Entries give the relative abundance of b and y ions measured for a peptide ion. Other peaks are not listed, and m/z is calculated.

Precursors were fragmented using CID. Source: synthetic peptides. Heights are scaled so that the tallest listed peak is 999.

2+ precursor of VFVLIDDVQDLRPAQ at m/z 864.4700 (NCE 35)
[315.17, 400] = y3
[346.21, 20] = b3
[459.30, 30] = b4
[471.27, 509] = y4
[572.38, 40] = b5
[584.35, 90] = y5
[635.33, 20] = y11²⁺
[687.41, 30] = b6
[691.87, 20] = y12²⁺
[699.38, 210] = y6
[707.39, 60] = b12²⁺
[741.40, 30] = y13²⁺
[755.92, 30] = b13²⁺
[791.44, 20] = b14²⁺
[802.43, 50] = b7
[814.94, 10] = y14²⁺
[827.44, 190] = y7
[901.50, 100] = b8
[926.51, 40] = y8
[1029.56, 110] = b9
[1041.53, 60] = y9
[1144.59, 100] = b10
[1156.56, 150] = y10
[1257.67, 360] = b11
[1269.64, 60] = y11
[1382.73, 20] = y12
[1413.77, 999] = b12
[1581.86, 10] = b14

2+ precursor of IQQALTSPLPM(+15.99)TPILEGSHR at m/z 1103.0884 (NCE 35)
[399.21, 17] = y3
[441.25, 68] = b4
[456.23, 102] = y4
[554.33, 51] = b5
[585.27, 68] = y5
[627.32, 51] = y11²⁺
[655.38, 51] = b6
[698.36, 152] = y6
[732.39, 51] = y13²⁺
[742.41, 51] = b7
[775.90, 34] = y14²⁺
[811.44, 51] = y7
[826.43, 34] = y15²⁺
[839.46, 34] = b8
[882.97, 34] = y16²⁺
[908.49, 271] = y8
[918.49, 85] = y17²⁺
[952.55, 169] = b9
[982.52, 119] = y18²⁺
[1009.54, 102] = y9
[1016.03, 34] = b19²⁺
[1049.60, 85] = b10
[1156.58, 34] = y10
[1196.63, 17] = b11
[1253.63, 999] = y11
[1297.68, 34] = b12
[1366.71, 51] = y12
[1463.77, 898] = y13
[1507.82, 34] = b14
[1550.80, 406] = y14
[1651.85, 271] = y15
[1749.95, 34] = b16
[1764.93, 51] = y16

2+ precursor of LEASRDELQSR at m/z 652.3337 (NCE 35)
[243.13, 40] = b2
[262.15, 30] = y2
[314.17, 20] = b3
[390.21, 50] = y3
[452.24, 20] = y7²⁺
[495.75, 30] = y8²⁺
[503.29, 220] = y4
[521.76, 20] = b9²⁺
[531.27, 999] = y9²⁺
[557.30, 80] = b5
[565.28, 20] = b10²⁺
[595.79, 50] = y10²⁺
[632.34, 340] = y5
[672.33, 290] = b6
[747.36, 150] = y6
[801.37, 200] = b7
[914.46, 90] = b8
[1042.52, 110] = b9
[1061.53, 10] = y9
[1129.55, 70] = b10

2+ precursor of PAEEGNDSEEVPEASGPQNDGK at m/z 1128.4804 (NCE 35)
[427.18, 20] = b4
[598.25, 10] = b6
[658.32, 30] = y6
[713.27, 70] = b7
[715.34, 80] = y7
[802.37, 90] = y8
[873.41, 90] = y9
[929.35, 40] = b9
[1002.45, 20] = y10
[1058.39, 90] = b10
[1079.95, 20] = y21²⁺
[1099.50, 999] = y11
[1157.46, 320] = b11
[1198.57, 120] = y12
[1327.61, 50] = y13
[1383.55, 40] = b13
[1454.59, 40] = b14
[1456.66, 20] = y14
[1541.62, 30] = b15
[1543.69, 60] = y15
[1598.65, 10] = b16
[1658.71, 10] = y16
[1829.78, 20] = y18

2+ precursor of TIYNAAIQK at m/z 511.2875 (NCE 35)
[215.14, 240] = b2
[275.17, 20] = y2
[378.20, 30] = b3
[388.26, 30] = y3
[404.22, 100] = y7²⁺
[459.29, 60] = y4
[460.76, 20] = y8²⁺
[492.25, 30] = b4
[530.33, 40] = y5
[563.28, 30] = b5
[634.32, 20] = b6
[644.37, 90] = y6
[747.40, 20] = b7
[807.44, 999] = y7
[875.46, 20] = b8

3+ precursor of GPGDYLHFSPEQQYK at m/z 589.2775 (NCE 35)
[310.18, 20] = y2
[327.13, 60] = b4
[370.67, 20] = b7²⁺
[396.70, 120] = y6²⁺
[440.21, 30] = y7²⁺
[444.21, 50] = b8²⁺
[487.72, 180] = b9²⁺
[490.19, 30] = b5
[513.75, 30] = y8²⁺
[536.25, 20] = b10²⁺
[566.29, 50] = y4
[582.28, 80] = y9²⁺
[638.82, 50] = y10²⁺
[695.34, 20] = y5
[720.35, 210] = y11²⁺
[740.34, 40] = b7
[777.86, 60] = y12²⁺
[792.39, 210] = y6
[806.38, 999] = y13²⁺
[810.36, 20] = b14²⁺
[854.90, 20] = y14²⁺
[879.42, 70] = y7
[887.40, 10] = b8
[974.44, 40] = b9
[1026.49, 50] = y8

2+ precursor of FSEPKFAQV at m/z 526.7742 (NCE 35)
[235.11, 180] = b2
[246.14, 50] = y2
[317.18, 20] = y3
[364.15, 210] = b3
[404.21, 30] = b7²⁺
[409.72, 80] = y7²⁺
[453.24, 20] = y8²⁺
[461.20, 50] = b4
[464.25, 30] = y4
[468.23, 999] = b8²⁺
[589.30, 50] = b5
[592.35, 20] = y5
[689.40, 919] = y6
[736.37, 50] = b6
[807.40, 210] = b7
[818.44, 270] = y7
[905.47, 70] = y8
[935.46, 390] = b8

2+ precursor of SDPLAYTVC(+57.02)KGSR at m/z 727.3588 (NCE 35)
[319.17, 20] = y3
[413.20, 10] = b4
[447.27, 10] = y4
[484.24, 60] = b5
[485.74, 20] = y8²⁺
[521.26, 50] = y9²⁺
[577.80, 10] = y10²⁺
[607.30, 50] = y5
[626.33, 999] = y11²⁺
[647.30, 40] = b6
[683.84, 40] = y12²⁺
[706.37, 90] = y6
[748.35, 10] = b7
[807.41, 120] = y7
[970.48, 150] = y8
[1041.51, 80] = y9
[1154.60, 10] = y10

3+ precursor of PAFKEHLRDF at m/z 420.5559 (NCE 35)
[166.09, 140] = y1
[169.10, 60] = b2
[219.11, 10] = y3²⁺
[222.63, 20] = b4²⁺
[275.65, 20] = y4²⁺
[281.11, 40] = y2
[316.17, 20] = b3
[344.18, 80] = y5²⁺
[355.68, 80] = b6²⁺
[408.70, 110] = y6²⁺
[412.23, 310] = b7²⁺
[437.21, 60] = y3
[444.26, 10] = b4
[472.75, 90] = y7²⁺
[490.28, 50] = b8²⁺
[546.29, 939] = y8²⁺
[547.79, 190] = b9²⁺
[550.30, 100] = y4
[573.30, 60] = b5
[581.80, 999] = y9²⁺
[687.36, 60] = y5
[816.40, 50] = y6

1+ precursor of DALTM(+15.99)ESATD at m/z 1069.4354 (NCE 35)
[548.24, 50] = b5
[669.24, 60] = y6
[677.28, 170] = b6
[764.31, 190] = b7
[770.29, 150] = y7
[835.35, 749] = b8
[883.37, 100] = y8
[936.40, 999] = b9
[954.41, 30] = y9